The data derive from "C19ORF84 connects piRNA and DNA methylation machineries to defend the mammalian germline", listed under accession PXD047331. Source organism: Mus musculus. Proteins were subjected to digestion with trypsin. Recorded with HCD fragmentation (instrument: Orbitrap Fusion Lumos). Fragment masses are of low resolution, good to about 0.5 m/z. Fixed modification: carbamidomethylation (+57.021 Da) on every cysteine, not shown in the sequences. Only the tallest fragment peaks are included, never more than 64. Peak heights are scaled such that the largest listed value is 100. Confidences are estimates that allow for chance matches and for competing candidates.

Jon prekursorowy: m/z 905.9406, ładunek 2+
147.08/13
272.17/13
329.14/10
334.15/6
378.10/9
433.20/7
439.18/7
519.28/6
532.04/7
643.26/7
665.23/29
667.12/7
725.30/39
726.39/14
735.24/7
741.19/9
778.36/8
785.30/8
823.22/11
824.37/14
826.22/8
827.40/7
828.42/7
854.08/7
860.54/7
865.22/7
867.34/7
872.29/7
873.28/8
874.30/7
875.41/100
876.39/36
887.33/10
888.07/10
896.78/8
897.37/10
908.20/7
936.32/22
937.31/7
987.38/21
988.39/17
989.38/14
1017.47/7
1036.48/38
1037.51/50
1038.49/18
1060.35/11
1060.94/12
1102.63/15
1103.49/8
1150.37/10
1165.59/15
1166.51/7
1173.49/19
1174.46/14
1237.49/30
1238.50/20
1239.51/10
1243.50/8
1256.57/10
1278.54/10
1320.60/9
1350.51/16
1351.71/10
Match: FDDLM(ox)ANIPLPEYTR, very high
Modified residues: oxidation on M5 | Elemental formula: C81H123N19O26S | Mass error: +3.3 ppm | Matched intensity: 34% | Backbone bonds with an ion: 10 of 14 | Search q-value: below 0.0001 | Source protein: Lysine-specific demethylase 3A (Kdm3a, Q6PCM1) | Protein positions: 1064-1078 | Taxon: Mus musculus | Order not fixed by the main ion series: F1-D3, Y13-R15
Peak identities: 439.18 = y3 +YTR | 665.23 = y5 +PE | 778.36 = y6 +L | 875.41 = y7 +P | 1102.63 = y9 +NI | 1173.49 = y10 +A | 1320.60 = y11 +M(ox) | 378.10 = b3 +FDD | 823.22 = b7 | 936.32 = b8 +I | 1243.50 = b11 +PLP | 896.78 = p-H2O++ | 876.39 = y7 isotope | 937.31 = b8 isotope | 1103.49 = y9 isotope | 1174.46 = y10 isotope